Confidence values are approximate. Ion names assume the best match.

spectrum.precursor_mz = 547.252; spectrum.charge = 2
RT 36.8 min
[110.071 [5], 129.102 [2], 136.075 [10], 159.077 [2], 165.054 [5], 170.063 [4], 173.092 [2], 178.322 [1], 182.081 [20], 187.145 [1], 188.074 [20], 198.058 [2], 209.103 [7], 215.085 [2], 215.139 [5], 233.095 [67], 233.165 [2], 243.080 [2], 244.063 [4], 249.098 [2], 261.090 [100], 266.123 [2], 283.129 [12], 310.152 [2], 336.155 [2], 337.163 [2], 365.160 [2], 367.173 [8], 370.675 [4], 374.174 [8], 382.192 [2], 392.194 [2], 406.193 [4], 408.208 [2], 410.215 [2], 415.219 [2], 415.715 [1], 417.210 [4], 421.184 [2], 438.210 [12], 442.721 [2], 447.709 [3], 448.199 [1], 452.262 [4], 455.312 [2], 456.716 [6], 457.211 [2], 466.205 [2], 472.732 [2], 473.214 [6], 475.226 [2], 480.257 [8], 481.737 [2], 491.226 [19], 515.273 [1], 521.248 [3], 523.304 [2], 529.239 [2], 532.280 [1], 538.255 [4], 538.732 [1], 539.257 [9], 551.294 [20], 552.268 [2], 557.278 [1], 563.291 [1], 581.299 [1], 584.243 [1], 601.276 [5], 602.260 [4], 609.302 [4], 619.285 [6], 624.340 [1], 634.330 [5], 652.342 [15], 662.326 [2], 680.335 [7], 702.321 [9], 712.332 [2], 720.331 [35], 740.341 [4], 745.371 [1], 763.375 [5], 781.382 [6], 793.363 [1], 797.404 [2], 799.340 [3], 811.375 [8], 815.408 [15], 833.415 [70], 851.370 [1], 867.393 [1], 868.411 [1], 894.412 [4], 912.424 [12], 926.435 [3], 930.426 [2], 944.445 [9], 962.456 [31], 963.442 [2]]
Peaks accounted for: 182.081 [y1 +Y] | 283.129 [y2 +T] | 491.226 [y4 +HA] | 619.285 [y5 +Q] | 720.331 [y6 +T] | 833.415 [y7 +I] | 417.210 [y7++] | 962.456 [y8 +E] | 481.737 [y8++] | 261.090 [b2 +ME] | 374.174 [b3 +I] | 475.226 [b4 +T] | 740.341 [b6 +QH] | 370.675 [b6++] | 811.375 [b7 +A] | 406.193 [b7++] | 912.424 [b8 +T] | 456.716 [b8++] | 336.155 [y3-H2O] | 473.214 [y4-H2O] | 601.276 [y5-H2O] | 602.260 [y5-NH3] | 702.321 [y6-H2O] | 815.408 [y7-H2O] | 408.208 [y7-H2O++] | 944.445 [y8-H2O] | 472.732 [y8-H2O++] | 243.080 [b2-H2O] | 457.211 [b4-H2O] | 793.363 [b7-H2O] | 894.412 [b8-H2O] | 447.709 [b8-H2O++] | 448.199 [b8-NH3++] | 233.095 [a2] | 173.092 [int(AT)] | 187.145 [int(IT-CO)] | 209.103 [int(HA)] | 215.139 [int(IT)] | 266.123 [int(QH)] | 310.152 [int(HAT)] | 337.163 [int(QHA)] | 367.173 [int(TQH)] | 438.210 [int(TQHA)] | 480.257 [int(ITQH)] | 110.071 [imm H] | 136.075 [imm Y]
Putative peptide: MEITQHATY (confidence 99%)
Elemental formula: C47H72N12O16S
Calculated monoisotopic mass: 1092.4910 Da
Intensity explained: 75%
Protein's organism: Rhodotorula toruloides

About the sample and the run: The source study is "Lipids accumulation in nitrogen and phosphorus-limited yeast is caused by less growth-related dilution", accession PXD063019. The study's record names Yarrowia lipolytica and Rhodotorula toruloides. Sample details: strain: IFO0880; material: cells; method: label-free data-dependent acquisition, Orbitrap Fusion Lumos. The digest was prepared with trypsin. The fragmentation method was HCD.